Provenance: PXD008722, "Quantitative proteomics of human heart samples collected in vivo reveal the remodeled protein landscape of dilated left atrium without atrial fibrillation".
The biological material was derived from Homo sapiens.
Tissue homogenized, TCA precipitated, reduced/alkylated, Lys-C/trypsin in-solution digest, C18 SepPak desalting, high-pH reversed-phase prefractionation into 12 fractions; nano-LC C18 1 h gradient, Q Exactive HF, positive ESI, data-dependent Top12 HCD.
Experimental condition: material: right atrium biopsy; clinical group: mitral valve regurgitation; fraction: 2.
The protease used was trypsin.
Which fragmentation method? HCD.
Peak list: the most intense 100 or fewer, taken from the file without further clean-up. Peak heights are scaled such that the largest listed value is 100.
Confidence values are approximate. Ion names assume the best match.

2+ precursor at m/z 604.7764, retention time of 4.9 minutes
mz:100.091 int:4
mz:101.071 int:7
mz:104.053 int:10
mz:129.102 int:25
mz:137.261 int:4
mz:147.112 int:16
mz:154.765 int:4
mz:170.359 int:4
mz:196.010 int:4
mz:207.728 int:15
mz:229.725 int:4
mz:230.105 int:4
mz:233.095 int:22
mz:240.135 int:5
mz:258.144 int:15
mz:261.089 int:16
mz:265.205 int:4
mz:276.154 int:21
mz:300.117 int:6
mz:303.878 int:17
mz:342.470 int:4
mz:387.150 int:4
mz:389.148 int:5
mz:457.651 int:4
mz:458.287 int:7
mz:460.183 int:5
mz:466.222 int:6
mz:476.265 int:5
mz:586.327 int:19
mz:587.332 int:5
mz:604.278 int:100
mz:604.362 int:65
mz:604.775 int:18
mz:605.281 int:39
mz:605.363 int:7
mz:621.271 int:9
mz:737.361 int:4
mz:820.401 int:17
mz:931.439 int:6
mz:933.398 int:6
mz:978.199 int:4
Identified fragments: 147.11 y1 +K, 276.15 y2 +E, 621.27 y5 +TED, 820.40 y7 +AK, 261.09 b2 +ME, 389.15 b3 +Q, 460.18 b4 +A, 933.40 b8, 129.10 y1-18, 258.14 y2-18, 931.44 y8-17, 466.22 y8-17^2+, 233.10 a2, 604.78 precursor^2+, 101.07 imm Q, 104.05 imm M
Peptide call: MEQAKTEDEK
Posterior probability: 99%
Elemental formula: C48H81N13O21S; Calculated monoisotopic mass: 1207.5391 Da; Precursor mass error: -0.7 ppm; Share of listed intensity explained: 37%; From protein: Optineurin (OPTN, Q96CV9); Protein positions: 374-383; Residues the ladder does not order: M1-E2, T6-D8